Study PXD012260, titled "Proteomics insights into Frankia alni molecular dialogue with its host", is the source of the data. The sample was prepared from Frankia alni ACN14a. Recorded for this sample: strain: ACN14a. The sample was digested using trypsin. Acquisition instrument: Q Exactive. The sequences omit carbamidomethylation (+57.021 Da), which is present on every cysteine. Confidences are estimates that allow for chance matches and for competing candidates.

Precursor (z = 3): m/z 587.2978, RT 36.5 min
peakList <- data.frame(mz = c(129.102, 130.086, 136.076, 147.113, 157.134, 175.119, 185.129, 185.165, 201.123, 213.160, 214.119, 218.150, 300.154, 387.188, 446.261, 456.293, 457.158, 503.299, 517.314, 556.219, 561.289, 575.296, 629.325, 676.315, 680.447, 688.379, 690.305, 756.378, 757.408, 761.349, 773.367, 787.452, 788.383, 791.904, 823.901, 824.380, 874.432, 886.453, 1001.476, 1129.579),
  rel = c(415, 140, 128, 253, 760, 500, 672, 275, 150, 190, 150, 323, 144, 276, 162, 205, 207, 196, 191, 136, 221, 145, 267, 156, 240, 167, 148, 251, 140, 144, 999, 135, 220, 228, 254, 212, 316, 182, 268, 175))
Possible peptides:
1. IAADLM[+15.9949]KDIPDDEVAK, 99%
Modifications: oxidation on M6
Formula: C75H126N18O28S
Error: +0.3 ppm
Cleavages seen: 11 of 15
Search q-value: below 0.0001
Protein: Amidohydrolase-related domain-containing protein (FRAAL3131, Q0RL30)
Protein positions: 344-359
Organism: Frankia alni
Interpreted peaks: y1 at 147.113, y2 at 218.150, y4 at 446.261, y5 at 561.289, y6 at 676.315, y7 at 773.367, y7²⁺ at 387.188, y8 at 886.453, y9 at 1001.476, y10 at 1129.579, y14²⁺ at 788.383, y15²⁺ at 823.901, b2 at 185.129, b8 at 874.432, y1-H2O at 129.102, y1-NH3 at 130.086, y2-NH3 at 201.123, y15-CH4SO²⁺ at 791.904, a2 at 157.134, int(ADL) at 300.154, int(PDDE) at 457.158